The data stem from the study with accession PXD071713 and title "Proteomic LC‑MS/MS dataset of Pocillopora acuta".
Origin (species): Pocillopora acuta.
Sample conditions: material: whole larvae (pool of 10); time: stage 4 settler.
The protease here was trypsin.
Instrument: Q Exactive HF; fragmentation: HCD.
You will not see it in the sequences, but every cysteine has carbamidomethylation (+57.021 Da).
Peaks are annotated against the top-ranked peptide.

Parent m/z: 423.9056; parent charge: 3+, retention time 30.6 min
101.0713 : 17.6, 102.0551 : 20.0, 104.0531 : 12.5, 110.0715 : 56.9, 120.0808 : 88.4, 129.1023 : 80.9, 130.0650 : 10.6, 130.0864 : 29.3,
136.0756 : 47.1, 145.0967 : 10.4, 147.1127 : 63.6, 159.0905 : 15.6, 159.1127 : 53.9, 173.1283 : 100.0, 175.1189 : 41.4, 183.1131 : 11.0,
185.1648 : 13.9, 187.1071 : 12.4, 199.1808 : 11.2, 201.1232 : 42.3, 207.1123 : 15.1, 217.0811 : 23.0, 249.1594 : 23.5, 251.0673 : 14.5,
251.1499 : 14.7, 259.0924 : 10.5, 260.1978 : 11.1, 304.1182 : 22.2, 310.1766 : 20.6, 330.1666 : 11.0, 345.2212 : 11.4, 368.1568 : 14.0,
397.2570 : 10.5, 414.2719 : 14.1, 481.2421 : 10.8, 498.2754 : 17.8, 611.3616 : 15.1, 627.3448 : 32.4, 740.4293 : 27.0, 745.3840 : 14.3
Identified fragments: 147.1127 [y1 +K]; 260.1978 [y2 +I]; 397.2570 [y3 +H]; 627.3448 [y5 +TE]; 740.4293 [y6 +L]; 201.1232 [b2 +TV]; 129.1023 [y1-H2O]; 130.0864 [y1-NH3]; 183.1131 [b2-H2O]; 173.1283 [a2]; 330.1666 [internal-TDI]; 368.1568 [internal-TEH]; 481.2421 [internal-LTEH]; 102.0551 [E immonium]; 110.0715 [H immonium]
Best hit: TVTDILTEHIK (prob. 0.99)
Theoretical neutral mass: 1268.6976 Da
Mass error: -2.1 ppm
Cleavages seen: 6 of 10
Residues the ladder does not order: T1-V2, T3-I5, T7-E8